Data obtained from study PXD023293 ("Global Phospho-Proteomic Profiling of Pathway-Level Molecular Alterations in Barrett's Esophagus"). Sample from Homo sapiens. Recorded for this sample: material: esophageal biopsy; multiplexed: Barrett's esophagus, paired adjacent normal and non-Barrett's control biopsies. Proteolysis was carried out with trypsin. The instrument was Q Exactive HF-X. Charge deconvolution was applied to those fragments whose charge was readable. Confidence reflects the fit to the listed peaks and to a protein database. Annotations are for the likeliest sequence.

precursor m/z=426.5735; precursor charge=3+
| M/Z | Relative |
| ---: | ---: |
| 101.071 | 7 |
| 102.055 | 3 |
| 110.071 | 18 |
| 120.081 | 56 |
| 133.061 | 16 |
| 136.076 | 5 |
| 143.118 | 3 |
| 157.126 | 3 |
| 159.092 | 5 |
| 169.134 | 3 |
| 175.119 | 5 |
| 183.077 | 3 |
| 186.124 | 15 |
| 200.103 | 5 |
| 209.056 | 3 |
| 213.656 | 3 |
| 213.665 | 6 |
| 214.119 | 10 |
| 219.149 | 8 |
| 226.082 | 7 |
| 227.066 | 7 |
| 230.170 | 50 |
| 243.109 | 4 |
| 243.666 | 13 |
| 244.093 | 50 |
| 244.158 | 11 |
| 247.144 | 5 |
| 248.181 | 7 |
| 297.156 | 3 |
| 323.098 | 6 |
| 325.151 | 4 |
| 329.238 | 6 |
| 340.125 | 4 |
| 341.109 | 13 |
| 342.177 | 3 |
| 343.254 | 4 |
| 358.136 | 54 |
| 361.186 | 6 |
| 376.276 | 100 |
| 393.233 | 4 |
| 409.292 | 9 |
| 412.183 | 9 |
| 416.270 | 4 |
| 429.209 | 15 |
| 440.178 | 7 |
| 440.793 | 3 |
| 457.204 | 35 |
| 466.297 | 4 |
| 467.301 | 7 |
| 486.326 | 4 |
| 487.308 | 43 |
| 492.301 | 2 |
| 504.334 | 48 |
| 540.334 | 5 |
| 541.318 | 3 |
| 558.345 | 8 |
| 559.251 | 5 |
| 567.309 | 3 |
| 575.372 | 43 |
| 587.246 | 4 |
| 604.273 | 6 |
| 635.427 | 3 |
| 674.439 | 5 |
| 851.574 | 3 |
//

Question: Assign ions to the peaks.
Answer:
  376.28 y1+
  504.33 y2+
  575.37 y3+
  674.44 y4+
  244.09 b2+
  358.14 b3+
  457.20 b4+
  604.27 b5+
  486.33 y2-H2O+
  487.31 y2-NH3+
  244.16 y2-NH3++
  558.35 y3-NH3+
  226.08 b2-H2O+
  227.07 b2-NH3+
  340.13 b3-H2O+
  341.11 b3-NH3+
  440.18 b4-NH3+
  587.25 b5-NH3+
  429.21 a4+
  186.12 internal NV-CO
  200.10 internal AQ
  214.12 internal NV
  219.15 internal VF-CO
  243.11 internal QN
  247.14 internal VF
  342.18 internal QNV
  361.19 internal NVF
  101.07 imm(Q)
  120.08 imm(F)
  230.17 whole tag

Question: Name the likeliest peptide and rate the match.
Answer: DQNVFVAQK[TMT6plex]
Confidence: confident
Not ruled out: none

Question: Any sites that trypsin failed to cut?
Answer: Zero.